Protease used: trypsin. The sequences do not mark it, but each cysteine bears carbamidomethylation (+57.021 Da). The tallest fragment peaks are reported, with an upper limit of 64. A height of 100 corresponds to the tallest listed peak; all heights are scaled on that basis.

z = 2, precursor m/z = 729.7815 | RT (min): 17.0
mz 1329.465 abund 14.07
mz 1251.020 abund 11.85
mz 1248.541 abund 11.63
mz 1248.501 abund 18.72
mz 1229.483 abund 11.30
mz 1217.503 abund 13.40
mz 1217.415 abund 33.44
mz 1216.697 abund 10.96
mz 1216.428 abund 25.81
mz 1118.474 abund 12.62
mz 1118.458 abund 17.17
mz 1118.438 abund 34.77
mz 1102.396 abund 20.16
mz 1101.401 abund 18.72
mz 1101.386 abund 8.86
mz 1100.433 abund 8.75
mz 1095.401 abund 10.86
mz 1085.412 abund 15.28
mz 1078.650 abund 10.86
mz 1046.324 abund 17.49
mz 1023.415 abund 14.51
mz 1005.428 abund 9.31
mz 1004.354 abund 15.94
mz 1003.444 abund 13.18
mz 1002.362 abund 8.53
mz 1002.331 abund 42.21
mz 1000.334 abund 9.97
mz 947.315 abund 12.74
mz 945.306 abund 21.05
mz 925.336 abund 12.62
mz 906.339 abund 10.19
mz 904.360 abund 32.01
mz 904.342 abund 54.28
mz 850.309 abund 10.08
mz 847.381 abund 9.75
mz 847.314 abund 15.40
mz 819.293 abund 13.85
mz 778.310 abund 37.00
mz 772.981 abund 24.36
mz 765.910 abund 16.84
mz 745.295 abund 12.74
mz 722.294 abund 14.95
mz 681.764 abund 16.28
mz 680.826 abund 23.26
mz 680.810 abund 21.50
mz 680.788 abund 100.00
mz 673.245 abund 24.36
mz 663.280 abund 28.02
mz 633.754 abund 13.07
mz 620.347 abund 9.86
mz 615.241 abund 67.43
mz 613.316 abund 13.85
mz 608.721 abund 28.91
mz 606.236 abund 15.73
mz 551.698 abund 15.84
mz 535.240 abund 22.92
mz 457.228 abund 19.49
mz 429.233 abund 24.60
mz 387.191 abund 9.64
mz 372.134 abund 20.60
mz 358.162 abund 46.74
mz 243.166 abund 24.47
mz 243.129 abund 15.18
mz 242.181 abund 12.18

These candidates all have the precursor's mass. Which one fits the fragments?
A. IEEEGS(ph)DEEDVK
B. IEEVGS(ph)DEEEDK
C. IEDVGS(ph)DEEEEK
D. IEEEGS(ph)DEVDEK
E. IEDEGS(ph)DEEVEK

C: IEDVGS(ph)DEEEEK. Counting the matched b and y ions gives 4 for A, 4 for B, 12 for C, 4 for D and 6 for E.

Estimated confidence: secure
Matched peaks:
- b2, 243.129
- b3, 358.162
- y3-H2O, 387.191
- a4, 429.233
- b4, 457.228
- y10 2+, 608.721
- y5, 663.280
- y11 2+, 673.245
- parent-H3PO4 2+, 680.788
- y6, 778.310
- y8-H3PO4, 904.360
- b8, 925.336
- y7, 945.306
- y8, 1002.331
- b10-H3PO4, 1085.412
- y9, 1101.401
- y9 iso1, 1102.396
- y10-H3PO4, 1118.458
- y10, 1216.428